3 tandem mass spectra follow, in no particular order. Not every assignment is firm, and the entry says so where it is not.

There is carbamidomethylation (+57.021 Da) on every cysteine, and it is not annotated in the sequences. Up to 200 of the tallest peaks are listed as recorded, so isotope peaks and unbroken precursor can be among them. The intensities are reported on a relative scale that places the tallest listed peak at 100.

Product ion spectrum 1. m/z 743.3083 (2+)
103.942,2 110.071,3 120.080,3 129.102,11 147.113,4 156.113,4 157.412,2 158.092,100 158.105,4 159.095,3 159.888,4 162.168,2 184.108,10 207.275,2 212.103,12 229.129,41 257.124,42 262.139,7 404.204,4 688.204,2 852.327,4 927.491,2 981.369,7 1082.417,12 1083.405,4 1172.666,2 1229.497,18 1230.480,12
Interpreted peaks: -
Candidates: none found
Neutral mass: 1484.602 Da

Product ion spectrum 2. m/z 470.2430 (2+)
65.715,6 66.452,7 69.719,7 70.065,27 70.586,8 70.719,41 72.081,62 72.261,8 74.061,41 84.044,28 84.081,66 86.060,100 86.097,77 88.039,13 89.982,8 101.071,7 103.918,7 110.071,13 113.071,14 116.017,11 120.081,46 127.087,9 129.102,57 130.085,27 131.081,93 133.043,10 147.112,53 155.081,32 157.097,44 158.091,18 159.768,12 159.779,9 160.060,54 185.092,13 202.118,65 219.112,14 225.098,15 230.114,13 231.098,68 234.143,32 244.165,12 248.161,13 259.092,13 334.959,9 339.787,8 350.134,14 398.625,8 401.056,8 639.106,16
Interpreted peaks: -
Candidates: unknown
Neutral mass: 938.471 Da

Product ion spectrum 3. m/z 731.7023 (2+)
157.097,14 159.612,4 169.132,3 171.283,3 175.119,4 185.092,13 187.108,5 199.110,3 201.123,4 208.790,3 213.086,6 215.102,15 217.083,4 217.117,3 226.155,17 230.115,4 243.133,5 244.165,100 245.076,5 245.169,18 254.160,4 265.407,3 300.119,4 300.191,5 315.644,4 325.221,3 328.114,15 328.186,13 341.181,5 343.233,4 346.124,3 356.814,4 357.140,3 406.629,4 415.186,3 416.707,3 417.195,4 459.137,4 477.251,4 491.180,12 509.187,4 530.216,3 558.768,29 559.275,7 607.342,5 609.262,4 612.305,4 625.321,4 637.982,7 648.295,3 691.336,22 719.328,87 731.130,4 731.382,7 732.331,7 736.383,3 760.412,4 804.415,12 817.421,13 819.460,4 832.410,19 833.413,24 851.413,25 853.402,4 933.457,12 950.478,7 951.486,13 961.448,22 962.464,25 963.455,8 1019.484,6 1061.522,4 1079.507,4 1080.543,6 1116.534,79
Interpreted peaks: -
Candidates: no reliable match
Neutral mass: 1461.390 Da

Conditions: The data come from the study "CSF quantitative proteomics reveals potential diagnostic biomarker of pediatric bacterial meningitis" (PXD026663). Organism(s): Homo sapiens. Label-free proteomics of cerebrospinal fluid from children with bacterial meningitis, viral meningitis and non-infected hospital controls. The aim is to find proteins that distinguish bacterial meningitis from the other groups as diagnostic biomarkers. Digested with trypsin. Spectra from Q Exactive. The peak lists were processed by MaxQuant, which moves fragments of known charge to their 1+ m/z.